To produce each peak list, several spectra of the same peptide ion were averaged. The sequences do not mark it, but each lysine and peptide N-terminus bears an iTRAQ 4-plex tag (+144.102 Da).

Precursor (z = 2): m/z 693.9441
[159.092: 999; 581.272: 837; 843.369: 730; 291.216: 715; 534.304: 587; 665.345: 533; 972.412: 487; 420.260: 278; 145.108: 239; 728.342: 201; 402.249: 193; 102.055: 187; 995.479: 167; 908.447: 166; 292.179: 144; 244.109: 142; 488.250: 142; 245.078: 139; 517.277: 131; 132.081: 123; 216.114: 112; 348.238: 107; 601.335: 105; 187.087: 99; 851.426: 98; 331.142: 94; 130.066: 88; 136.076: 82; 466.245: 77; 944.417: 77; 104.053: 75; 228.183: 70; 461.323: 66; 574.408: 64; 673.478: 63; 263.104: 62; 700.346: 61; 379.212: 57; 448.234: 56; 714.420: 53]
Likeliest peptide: VEDLIVLLGK
Certainty: secure, 99%
Chemical formula: C59[13C]6H115N13[15N]2O17 | Intensity explained: 20% | Residues whose order the peaks leave open: V1-D3
Assignments:
102.055	imm(E)
145.108	cleaved tag
291.216	y1
348.238	y2
461.323	y3
488.250	b3
574.408	y4
601.335	b4
673.478	y5
714.420	b5

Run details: Species: Plasmodium falciparum. These are HCD spectra.